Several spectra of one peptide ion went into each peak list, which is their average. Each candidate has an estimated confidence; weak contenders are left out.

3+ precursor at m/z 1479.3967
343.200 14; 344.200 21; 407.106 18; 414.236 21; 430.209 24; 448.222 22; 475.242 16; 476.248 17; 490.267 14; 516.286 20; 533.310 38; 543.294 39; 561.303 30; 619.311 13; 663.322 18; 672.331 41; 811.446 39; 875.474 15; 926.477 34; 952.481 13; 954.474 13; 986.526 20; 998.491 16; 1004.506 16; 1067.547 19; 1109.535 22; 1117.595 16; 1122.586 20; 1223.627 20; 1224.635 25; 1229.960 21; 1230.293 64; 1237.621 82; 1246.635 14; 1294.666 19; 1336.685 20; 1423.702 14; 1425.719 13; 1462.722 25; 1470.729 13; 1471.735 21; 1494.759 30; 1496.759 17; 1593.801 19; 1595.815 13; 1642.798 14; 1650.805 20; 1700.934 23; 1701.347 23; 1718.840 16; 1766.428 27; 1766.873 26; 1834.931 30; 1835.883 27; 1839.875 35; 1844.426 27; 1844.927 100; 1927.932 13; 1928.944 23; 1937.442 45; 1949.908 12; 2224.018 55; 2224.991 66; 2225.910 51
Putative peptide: AFATGLPVFMVN(deam)TNTWQTSLSLQSFN(deam)LEVPVDDHERIEK (25%) / AFATGLPVFMVNTN(deam)TWQTSLSLQSFN(deam)LEVPVDDHERIEK (20%) / AFATGLPVFMVN(deam)TN(deam)TWQTSLSLQSFNLEVPVDDHERIEK (10%)
The fragments leave the site open.
What each peak is, taking the likeliest candidate: 343.200 -> internal ATGL; 344.200 -> internal PVF; 430.209 -> b5-18; 448.222 -> b5; 475.242 -> internal PVFM; 476.248 -> internal LQSF; 533.310 -> a6; 543.294 -> b6-18; 561.303 -> b6; 619.311 -> y10(2+); 811.446 -> y6; 926.477 -> y7; 1122.586 -> y9-18; 1237.621 -> y10; 1336.685 -> y11; 1642.798 -> y28-18(2+); 1701.347 -> y29(2+); 1766.873 -> y30(2+); 1927.932 -> y16; 1928.944 -> y16+i; 1937.442 -> b35-18(2+)

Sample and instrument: The sample originates from Escherichia coli. Fragmentation by HCD.